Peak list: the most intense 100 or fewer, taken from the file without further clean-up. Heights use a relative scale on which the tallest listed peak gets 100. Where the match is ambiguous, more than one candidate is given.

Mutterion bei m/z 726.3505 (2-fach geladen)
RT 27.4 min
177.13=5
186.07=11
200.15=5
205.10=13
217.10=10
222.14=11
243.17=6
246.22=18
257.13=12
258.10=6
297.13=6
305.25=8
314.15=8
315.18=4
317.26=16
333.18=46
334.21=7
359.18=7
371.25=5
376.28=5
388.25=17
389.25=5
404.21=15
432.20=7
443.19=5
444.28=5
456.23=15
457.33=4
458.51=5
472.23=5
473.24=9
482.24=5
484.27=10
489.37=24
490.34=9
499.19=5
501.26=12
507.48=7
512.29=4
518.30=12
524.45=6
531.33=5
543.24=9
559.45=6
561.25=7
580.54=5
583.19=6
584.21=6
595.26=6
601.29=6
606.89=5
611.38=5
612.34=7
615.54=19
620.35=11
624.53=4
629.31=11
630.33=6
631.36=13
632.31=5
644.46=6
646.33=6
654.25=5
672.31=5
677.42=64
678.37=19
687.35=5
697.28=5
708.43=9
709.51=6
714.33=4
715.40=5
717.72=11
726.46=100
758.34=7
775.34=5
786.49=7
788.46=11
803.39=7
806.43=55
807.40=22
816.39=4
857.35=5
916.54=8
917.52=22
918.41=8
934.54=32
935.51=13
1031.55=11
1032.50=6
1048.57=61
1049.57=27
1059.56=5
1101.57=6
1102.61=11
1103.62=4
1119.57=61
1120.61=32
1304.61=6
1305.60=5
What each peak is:
mz,ion
677.42,y7
1048.57,y10
1119.57,y11
806.43,y8
333.18,b3
934.54,y9
1120.61,y11 iso1
1049.57,y10 iso1
489.37,y5
917.52,y9-NH3
807.40,y8 iso1
678.37,y7 iso1
246.22,y2
388.25,y4
317.26,y3
404.21,b4
205.10,b2
935.51,y9 iso1
501.26,b5-NH3
518.30,b5
1031.55,y10-NH3
629.31,b6-NH3
788.46,y8-H2O
620.35,y6
490.34,y5 iso1
918.41,y9-NH3 iso1
305.25,a3
916.54,y9-H2O
758.34,b7-NH3
1304.61,y13
1032.50,y10-NH3 iso1
630.33,b6-NH3 iso1
1101.57,y11-H2O
646.33,b6
389.25,y4 iso1
472.23,y5-NH3
1305.60,b13
177.13,a2
371.25,y4-NH3
376.28,a4
775.34,b7
624.53,y12++
Putative peptide: FGQANQEGMTAAVK
Conf.: very high, 99%
Modified residues: none; Monoisotopic mass: 1450.6875 Da; Matched intensity: 60%; Bonds covered: 13 of 13; Measured neutral mass: 1450.686 Da

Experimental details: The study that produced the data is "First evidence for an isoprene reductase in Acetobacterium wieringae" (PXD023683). Recorded for this sample: organism: enrichment culture (Acetobacterium wieringae and Comamonas sp.); material: cells; medium: H2/bicarbonate minimal medium; treatment: isoprene; time: 10 days. Digest: trypsin. Measured on Orbitrap Fusion Lumos (HCD). Low-resolution MS/MS; allow 0.5 m/z on fragment masses.